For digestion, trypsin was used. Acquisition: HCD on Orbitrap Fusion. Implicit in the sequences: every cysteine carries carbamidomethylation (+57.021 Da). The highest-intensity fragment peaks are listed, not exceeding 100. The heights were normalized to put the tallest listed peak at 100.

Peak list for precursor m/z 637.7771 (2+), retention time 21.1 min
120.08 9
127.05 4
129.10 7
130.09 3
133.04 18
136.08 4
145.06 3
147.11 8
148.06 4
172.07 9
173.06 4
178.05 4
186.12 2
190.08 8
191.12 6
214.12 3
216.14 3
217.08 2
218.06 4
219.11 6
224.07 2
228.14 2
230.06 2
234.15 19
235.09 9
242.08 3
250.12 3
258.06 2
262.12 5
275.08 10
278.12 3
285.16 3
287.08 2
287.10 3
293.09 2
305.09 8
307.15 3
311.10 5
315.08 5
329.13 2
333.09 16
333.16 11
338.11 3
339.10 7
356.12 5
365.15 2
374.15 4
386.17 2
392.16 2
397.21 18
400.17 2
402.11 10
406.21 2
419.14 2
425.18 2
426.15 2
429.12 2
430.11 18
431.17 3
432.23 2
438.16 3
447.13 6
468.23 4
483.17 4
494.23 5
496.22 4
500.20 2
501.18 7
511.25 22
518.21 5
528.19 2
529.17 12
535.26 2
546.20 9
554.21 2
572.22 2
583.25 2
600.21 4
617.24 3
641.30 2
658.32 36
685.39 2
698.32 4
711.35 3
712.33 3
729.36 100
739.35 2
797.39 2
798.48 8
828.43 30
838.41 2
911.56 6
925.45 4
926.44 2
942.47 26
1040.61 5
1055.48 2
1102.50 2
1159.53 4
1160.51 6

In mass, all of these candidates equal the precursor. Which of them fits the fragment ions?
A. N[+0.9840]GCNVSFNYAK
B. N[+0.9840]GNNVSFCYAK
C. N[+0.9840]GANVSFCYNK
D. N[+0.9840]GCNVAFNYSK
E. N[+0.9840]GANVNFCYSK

N[+0.9840]GCNVAFNYSK, candidate D. How many b and y ions match? 10 for A, 5 for B, 4 for C, 15 for D and 6 for E.

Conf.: very strong, 98%
Fragment assignments: 120.08 immonium F, 129.10 y1-H2O, 130.09 y1-NH3, 133.04 immonium C(cam), 136.08 immonium Y, 145.06 a2, 147.11 y1, 173.06 b2, 186.12 internal NV-CO, 191.12 internal AF-CO, 214.12 internal NV, 216.14 y2-H2O, 218.06 internal GC, 219.11 internal AF, 234.15 y2, 250.12 internal NY-CO, 262.12 internal FN, 275.08 internal CN, 278.12 internal NY, 285.16 internal NVA, 305.09 a3, 315.08 b3-H2O, 333.09 b3, 333.16 internal AFN, 365.15 internal NYS, 374.15 internal CNV, 397.21 y3, 419.14 a4, 425.18 internal FNY, 429.12 b4-H2O, 430.11 b4-NH3, 431.17 internal GCNV, 432.23 internal NVAF, 447.13 b4, 494.23 y4-NH3, 496.22 internal AFNY, 511.25 y4, 518.21 a5, 528.19 b5-H2O, 529.17 b5-NH3, 546.20 b5, 600.21 b6-NH3, 617.24 b6, 641.30 y5-NH3, 658.32 y5, 711.35 y6-H2O, 712.33 y6-NH3, 729.36 y6, 828.43 y7, 925.45 y8-NH3, 942.47 y8, 1102.50 y9, 1159.53 y10